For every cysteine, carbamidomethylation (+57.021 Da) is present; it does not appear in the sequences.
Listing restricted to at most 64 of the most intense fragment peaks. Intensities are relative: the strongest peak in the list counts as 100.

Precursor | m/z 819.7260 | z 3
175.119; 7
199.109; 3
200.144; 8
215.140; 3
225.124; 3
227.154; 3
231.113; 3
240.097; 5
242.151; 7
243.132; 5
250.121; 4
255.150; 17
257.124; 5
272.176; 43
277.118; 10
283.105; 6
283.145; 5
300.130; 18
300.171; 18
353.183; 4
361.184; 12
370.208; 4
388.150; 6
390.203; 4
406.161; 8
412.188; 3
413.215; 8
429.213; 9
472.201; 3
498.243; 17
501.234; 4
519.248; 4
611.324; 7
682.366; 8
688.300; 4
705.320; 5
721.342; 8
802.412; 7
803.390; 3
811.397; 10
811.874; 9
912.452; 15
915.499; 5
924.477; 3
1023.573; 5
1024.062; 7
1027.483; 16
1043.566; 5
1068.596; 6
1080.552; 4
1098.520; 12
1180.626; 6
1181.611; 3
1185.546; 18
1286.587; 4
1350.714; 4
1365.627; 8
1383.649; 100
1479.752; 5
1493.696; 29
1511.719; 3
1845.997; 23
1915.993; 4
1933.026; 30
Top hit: WLEFELQQPTSADTEALHGER (secure)
Modified residues: none; Elemental formula: C108H161N29O37; Monoisotopic mass: 2456.1608 Da; Mass error: -1.9 ppm; Bond coverage: 16 of 20; Source protein: Pre-mRNA-processing factor 39 (BJF96_g7441, A0A2J8DKK3); Protein positions: 458-478; Precursor neutral mass: 2456.156 Da; Stretches of unproven order: W1-L2, F4-E5, L6-Q7, G19-E20
Peak annotations:
y1 175.119
int. PT 199.109
int. LE-CO 215.140
int. LE-H2O 225.124
int. LQ 242.151
int. LE 243.132
int. QQ 257.124
a2 272.176
int. EF 277.118
b2 300.171
y3 361.184
int. LQQ 370.208
int. EFE-H2O 388.150
int. LEF 390.203
int. EFE 406.161
b3 429.213
int. PTSAD 472.201
y4 498.243
int. LEFE 519.248
y5 611.324
y6 682.366
b5 705.320
y7 811.397
y15-NH3²⁺ 811.874
y8 912.452
y9 1027.483
y10 1098.520
y11 1185.546
y12 1286.587
y13-H2O 1365.627
y13 1383.649
y14-H2O 1493.696
y14 1511.719

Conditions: Species of origin: Verticillium dahliae JR2. The study tests whether the clock proteins Frq and Frh of the plant pathogenic fungus Verticillium dahliae form a complex, and whether this depends on arginine 806 of Frh. GFP pull-downs from strains expressing Frh-GFP or Frh(R806H)-GFP were compared with a wild-type control carrying free GFP, in three biological replicates. Sample details: strain: JR2; material: mycelium; medium: simulated xylem medium; time: 2 days; extract: GFP pull-down eluate. Digested with trypsin. Acquisition instrument: Q Exactive HF. Fragments with a clear isotope pattern were recalculated as singly charged ions.